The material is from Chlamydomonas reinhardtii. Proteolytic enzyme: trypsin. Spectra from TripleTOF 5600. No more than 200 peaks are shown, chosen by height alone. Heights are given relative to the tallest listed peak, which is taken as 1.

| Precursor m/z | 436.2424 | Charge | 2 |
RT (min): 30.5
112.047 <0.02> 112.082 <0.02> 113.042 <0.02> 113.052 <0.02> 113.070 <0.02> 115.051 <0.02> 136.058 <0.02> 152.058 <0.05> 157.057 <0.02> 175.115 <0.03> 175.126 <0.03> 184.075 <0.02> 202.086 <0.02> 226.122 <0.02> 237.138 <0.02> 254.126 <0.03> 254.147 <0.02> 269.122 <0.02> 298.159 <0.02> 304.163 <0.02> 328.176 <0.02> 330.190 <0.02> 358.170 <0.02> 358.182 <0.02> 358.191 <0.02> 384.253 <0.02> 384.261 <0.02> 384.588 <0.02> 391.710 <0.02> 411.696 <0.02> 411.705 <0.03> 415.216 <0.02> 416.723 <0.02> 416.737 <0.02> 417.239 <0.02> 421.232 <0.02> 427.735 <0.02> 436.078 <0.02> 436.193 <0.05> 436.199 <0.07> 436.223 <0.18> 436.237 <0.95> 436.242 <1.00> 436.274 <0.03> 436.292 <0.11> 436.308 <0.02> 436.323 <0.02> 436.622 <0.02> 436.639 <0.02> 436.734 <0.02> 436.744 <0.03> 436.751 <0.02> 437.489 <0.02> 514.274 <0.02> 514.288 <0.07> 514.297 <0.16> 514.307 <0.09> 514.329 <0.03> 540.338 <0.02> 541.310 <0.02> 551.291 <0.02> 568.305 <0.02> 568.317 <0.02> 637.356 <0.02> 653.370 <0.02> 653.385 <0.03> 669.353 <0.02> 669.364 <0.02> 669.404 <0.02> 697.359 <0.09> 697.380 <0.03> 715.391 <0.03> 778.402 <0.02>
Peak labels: 304.163 [y(2)], 514.297 [y(4)], 358.182 [b(3)], 568.317 [b(5)], 697.359 [b(6)], 653.370 [y(5)-NH3], 551.291 [b(5)-NH3], 330.190 [a(3)], 669.364 [a(6)], 436.237 [p(2+)]
Rank 1: SNRPLER
Estimated probability: 0.95
PTMs: none
Theoretical neutral mass: 870.4672 Da
Precursor mass error: +3.5 ppm
Matched intensity: 32%
Cleavages seen: 3 of 6
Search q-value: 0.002
Protein match: Plectin/eS10 N-terminal domain-containing protein (CHLRE_09g411100v5, A8J4Q3)
Location: 95-101
Protein's organism: Chlamydomonas reinhardtii
Neutral mass: 870.470 Da